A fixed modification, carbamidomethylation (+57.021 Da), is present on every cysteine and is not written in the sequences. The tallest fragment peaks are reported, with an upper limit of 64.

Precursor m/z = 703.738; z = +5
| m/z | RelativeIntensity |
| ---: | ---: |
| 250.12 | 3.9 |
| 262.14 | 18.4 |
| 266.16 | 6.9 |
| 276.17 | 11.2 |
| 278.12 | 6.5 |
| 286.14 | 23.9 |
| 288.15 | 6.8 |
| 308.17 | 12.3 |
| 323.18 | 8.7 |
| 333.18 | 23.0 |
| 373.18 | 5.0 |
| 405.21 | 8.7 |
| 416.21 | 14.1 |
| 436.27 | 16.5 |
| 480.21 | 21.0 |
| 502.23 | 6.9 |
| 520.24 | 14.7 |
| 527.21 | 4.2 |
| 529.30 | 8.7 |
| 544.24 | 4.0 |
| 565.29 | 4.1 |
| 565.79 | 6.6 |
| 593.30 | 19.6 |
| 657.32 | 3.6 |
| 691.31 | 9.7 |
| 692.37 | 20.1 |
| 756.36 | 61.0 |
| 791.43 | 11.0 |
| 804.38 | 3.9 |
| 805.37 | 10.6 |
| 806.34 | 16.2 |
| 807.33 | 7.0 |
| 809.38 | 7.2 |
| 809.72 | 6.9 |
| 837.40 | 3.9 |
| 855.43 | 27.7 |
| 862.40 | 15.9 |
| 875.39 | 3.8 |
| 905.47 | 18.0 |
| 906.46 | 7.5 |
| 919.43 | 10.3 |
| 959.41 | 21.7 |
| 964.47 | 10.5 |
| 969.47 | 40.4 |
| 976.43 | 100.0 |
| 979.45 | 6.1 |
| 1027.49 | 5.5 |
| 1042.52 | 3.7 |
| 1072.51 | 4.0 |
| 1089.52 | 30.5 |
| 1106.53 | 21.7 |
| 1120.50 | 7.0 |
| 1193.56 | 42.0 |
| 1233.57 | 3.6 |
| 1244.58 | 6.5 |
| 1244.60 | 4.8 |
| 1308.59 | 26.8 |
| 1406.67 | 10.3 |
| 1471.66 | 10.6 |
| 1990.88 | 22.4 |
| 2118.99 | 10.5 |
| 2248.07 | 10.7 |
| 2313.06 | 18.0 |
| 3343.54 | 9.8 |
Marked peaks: y2 at 262.14 | y3 at 333.18 | y4 at 480.21 | y5 at 593.30 | y6 at 756.36 | y7 at 855.43 | y8 at 969.47 | y9 at 1106.53 | y10 at 1193.56 | y11 at 1308.59 | y12 at 1471.66 | y16 at 1990.88 | y17 at 2118.99 | y19 at 2313.06 | y20+++ at 809.38 | b3 at 286.14 | b7 at 805.37 | b8 at 862.40 | b9 at 976.43 | b10 at 1089.52 | y4-CH4SO at 416.21 | y5-CH4SO at 529.30 | y5-H2O++ at 288.15 | y7-CH4SO at 791.43 | y8-CH4SO at 905.47 | y11-CH4SO at 1244.58 | b9-NH3 at 959.41 | b10-NH3 at 1072.51 | internal YN-CO at 250.12 | internal HK at 266.16 | internal FK at 276.17 | internal YN at 278.12 | internal LGH at 308.17 | internal GHK at 323.18 | internal FKE at 405.21 | internal LGHK at 436.27 | internal DFKE at 520.24
Possible identities:
- GIDFKEDGNILGHKLEYNYN[+0.9840]SHNVYIM[+15.9949]ADK 0.98
Modified residues: deamidation on N20 and oxidation on M27; Chemical formula: C156H232N40O51S; Calculated monoisotopic mass: 3513.6511 Da; Share of listed intensity explained: 79%; Bonds covered: 19 of 29; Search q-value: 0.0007; Organism: Aequorea victoria; Order taken from the database: G1-D3, F4-D7, G12-H13, L15-N18, D29-K30

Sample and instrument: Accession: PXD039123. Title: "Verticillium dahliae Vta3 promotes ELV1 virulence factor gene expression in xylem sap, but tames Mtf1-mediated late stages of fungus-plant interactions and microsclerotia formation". Species of origin: Verticillium dahliae JR2. Digestion was done with trypsin. MS used: Q Exactive HF. Processing: isotope clusters collapsed and converted to charge 1; other peaks left as measured.